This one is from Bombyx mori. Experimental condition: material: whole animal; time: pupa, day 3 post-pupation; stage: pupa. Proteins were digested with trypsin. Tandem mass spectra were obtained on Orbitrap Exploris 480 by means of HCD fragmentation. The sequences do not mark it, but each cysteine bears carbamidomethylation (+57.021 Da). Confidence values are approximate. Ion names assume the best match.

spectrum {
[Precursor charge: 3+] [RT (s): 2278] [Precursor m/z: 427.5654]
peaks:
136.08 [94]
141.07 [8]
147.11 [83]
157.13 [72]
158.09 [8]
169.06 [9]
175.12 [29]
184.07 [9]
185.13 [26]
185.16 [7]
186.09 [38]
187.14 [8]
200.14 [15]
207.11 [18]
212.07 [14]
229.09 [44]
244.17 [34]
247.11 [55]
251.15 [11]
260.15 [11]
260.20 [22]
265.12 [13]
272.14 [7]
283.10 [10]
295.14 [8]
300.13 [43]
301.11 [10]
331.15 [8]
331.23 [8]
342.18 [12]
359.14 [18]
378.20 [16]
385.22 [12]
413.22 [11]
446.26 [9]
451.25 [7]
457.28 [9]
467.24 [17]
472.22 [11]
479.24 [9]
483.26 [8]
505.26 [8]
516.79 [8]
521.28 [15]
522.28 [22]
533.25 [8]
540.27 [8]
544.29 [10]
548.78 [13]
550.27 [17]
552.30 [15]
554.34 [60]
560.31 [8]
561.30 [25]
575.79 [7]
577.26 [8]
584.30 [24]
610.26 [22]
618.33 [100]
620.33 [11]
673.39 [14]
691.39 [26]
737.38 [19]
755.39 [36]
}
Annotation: 147.11 y1, 157.13 a2, 185.13 b2, 260.20 y2, 300.13 int ANN, 342.18 int NNI, 359.14 int PNM(ox), 378.20 y6^2+, 385.22 a4, 413.22 b4, 457.28 y4-CH4SO, 472.22 int PNM(ox)I, 479.24 int NNIH, 516.79 y9-CH4SO^2+, 521.28 y4, 540.27 y9-NH3^2+, 548.78 y9^2+, 552.30 y10-CH4SO^2+, 575.79 y10-NH3^2+, 584.30 y10^2+, 618.33 y5, 691.39 y6-CH4SO, 755.39 y6
Top candidate: LANNIHPNM(ox)IK, high
Mods: oxidation on M9 | Calculated mass: 1279.6707 Da | Precursor mass error: +2.9 ppm | Matched intensity: 44% | Cleavages seen: 8 of 10 | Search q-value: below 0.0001 | Species: Bombyx mori | Neutral mass: 1279.674 Da